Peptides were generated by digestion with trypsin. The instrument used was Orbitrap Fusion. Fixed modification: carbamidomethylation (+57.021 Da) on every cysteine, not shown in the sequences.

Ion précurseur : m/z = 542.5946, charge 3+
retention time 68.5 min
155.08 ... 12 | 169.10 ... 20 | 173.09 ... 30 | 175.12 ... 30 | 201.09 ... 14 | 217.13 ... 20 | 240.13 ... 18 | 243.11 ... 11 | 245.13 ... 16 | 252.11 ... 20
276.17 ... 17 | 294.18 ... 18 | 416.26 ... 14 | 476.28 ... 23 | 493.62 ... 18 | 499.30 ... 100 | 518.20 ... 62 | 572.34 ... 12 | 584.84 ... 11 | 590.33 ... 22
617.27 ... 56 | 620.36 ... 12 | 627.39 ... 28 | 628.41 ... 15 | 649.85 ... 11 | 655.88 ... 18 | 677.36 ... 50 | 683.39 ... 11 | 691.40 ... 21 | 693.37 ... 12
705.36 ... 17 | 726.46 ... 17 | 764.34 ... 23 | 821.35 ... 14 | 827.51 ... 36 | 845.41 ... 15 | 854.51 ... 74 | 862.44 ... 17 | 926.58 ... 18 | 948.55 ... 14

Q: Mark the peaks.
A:
- y1, 175.12
- y2, 276.17
- y4, 476.28
- y5, 590.33
- y6, 677.36
- y8, 862.44
- b4, 518.20
- b5, 617.27
- b6, 764.34
- b7, 821.35
- y8-NH3, 845.41

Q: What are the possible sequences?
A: MRDDVFGQSNSLTR (prob. 99%)

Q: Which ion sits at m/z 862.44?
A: m/z 862.44: y8, the last 8 residues (GQSNSLTR), charge 1+.